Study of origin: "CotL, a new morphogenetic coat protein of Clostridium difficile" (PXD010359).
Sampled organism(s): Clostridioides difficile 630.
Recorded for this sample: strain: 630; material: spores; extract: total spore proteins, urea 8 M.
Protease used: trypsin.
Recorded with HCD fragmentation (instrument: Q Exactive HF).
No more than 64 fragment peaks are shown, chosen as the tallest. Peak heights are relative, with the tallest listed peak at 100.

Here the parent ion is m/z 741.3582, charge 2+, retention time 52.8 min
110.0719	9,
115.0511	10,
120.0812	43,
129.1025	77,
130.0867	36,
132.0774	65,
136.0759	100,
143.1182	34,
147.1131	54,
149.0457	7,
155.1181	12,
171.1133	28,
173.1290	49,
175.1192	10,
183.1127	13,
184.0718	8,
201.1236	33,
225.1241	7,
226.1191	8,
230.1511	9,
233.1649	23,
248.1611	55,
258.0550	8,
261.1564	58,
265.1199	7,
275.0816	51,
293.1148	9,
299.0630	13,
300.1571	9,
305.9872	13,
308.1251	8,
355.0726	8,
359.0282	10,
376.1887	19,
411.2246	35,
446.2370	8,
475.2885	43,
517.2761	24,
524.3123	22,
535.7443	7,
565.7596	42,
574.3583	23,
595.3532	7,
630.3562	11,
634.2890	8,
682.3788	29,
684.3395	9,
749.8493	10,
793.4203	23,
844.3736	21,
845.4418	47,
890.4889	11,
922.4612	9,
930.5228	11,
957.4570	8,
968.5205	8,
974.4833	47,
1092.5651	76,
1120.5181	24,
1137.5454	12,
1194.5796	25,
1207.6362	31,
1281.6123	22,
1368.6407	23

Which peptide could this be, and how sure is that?
LSSGYEYSALYTK [0.99]

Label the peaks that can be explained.
y1-18 129.1025
y1-17 130.0867
immonium Y 136.0759
y1 147.1131
a2 173.1290
b2-18 183.1127
b2 201.1236
y2-18 230.1511
y2 248.1611
int(YT) 265.1199
int(YE) 293.1148
int(SGY) 308.1251
y3 411.2246
y4 524.3123
y5 595.3532
y6 682.3788
y7 845.4418
y8-17 957.4570
y8 974.4833
y9-17 1120.5181
y9 1137.5454
y10 1194.5796
y11 1281.6123
y12 1368.6407